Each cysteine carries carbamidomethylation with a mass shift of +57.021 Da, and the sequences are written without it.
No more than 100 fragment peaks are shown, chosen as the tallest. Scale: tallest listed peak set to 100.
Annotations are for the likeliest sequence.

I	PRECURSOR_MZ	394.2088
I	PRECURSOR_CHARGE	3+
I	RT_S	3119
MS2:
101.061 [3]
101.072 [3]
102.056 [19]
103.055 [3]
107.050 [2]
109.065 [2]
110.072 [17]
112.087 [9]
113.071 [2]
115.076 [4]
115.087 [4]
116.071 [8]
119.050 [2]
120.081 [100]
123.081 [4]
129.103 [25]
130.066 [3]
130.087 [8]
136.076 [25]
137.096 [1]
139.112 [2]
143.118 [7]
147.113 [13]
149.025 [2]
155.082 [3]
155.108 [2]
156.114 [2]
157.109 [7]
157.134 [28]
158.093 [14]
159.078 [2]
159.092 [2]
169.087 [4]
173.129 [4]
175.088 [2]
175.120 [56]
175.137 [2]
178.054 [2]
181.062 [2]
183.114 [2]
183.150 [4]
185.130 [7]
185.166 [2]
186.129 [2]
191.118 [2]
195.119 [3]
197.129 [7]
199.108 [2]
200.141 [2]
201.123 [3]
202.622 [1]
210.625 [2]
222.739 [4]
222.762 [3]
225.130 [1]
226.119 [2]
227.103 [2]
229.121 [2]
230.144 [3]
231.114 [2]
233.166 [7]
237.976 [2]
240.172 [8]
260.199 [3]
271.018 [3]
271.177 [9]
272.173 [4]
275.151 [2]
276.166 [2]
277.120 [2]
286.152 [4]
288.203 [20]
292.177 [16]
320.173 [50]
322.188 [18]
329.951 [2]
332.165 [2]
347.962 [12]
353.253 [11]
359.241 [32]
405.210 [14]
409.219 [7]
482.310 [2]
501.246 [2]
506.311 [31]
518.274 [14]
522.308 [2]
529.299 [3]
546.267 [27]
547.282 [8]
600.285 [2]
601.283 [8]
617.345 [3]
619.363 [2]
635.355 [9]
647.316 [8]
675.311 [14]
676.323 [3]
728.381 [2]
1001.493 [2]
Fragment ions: immonium F 120.08, y1 175.12, b2 320.17, y3 359.24, y4 506.31, int. AL-CO 157.13, b4 546.27, immonium Y 136.08, y2 288.20, immonium E 102.06, a2 292.18, a4 518.27, y1-NH3 158.09, b5 675.31, immonium R-NH3 112.09, y5 635.36, y2-NH3 271.18, a5 647.32, y1-H2O 157.11, int. AL 185.13, y5-H2O 617.35, int. PE 227.10, int. EF 277.12, int. PE-CO 199.11
Best candidate: RYPEEFALR
Confidence: very strong
PTMs: none
Calculated monoisotopic mass: 1179.6037 Da
Precursor error: +0.8 ppm
Matched intensity: 61%
Bonds covered: 6 of 8
Protein: 6-phosphofructo-2-kinase/fructose-2,6-bisphosphatase 2 (PFKFB2, O60825)
Protein positions: 343-351
Protein's organism: Homo sapiens
Observed mass: 1179.605 Da

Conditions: The analysed material came from Homo sapiens. Experimental condition: material: colon tissue; method: LC-MS/MS, Q Exactive HF. Cleaved with trypsin. The spectra were recorded with HCD fragmentation.